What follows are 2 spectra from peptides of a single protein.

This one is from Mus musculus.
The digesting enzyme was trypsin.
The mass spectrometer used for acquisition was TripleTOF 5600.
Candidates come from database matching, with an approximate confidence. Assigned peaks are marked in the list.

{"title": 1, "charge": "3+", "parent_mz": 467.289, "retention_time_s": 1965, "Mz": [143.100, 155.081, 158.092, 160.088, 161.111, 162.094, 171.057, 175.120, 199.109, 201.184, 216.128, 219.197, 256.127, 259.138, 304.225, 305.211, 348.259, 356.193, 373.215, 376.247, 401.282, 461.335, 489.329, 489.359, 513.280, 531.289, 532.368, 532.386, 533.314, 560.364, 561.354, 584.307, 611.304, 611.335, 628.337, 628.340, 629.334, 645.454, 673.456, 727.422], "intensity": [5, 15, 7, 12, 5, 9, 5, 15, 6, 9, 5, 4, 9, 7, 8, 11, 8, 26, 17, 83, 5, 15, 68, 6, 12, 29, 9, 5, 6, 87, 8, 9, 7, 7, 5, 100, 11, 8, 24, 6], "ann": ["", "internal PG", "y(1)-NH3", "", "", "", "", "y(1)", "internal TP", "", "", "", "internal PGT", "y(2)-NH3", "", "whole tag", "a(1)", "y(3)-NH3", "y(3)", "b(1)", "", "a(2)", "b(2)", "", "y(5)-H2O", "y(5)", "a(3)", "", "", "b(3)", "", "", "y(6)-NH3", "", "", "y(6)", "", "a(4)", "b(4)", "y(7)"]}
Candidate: [iTRAQ8plex]-ALALVPGTPTR
Chance of being right: 0.99
Also possible: none found

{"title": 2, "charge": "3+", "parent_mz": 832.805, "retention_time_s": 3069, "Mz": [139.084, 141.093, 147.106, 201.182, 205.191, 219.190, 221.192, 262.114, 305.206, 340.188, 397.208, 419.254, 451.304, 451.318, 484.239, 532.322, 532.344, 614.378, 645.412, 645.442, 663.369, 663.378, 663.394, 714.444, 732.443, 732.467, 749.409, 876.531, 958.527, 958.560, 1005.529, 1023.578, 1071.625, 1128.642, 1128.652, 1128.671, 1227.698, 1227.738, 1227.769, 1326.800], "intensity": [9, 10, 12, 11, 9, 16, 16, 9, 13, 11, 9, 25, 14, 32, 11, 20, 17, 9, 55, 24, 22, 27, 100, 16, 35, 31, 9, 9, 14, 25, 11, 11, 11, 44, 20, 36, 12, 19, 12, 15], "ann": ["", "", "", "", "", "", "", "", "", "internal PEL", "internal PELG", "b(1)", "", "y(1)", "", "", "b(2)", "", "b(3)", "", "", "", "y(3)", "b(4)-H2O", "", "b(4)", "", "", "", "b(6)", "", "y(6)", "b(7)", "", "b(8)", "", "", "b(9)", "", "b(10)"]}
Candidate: [iTRAQ8plex]-NLISPELGVVFFNVPDK[iTRAQ8plex]
Chance of being right: 0.99
Also possible: none found

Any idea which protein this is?
Microtubule-associated protein 1A (Map1a, Q9QYR6).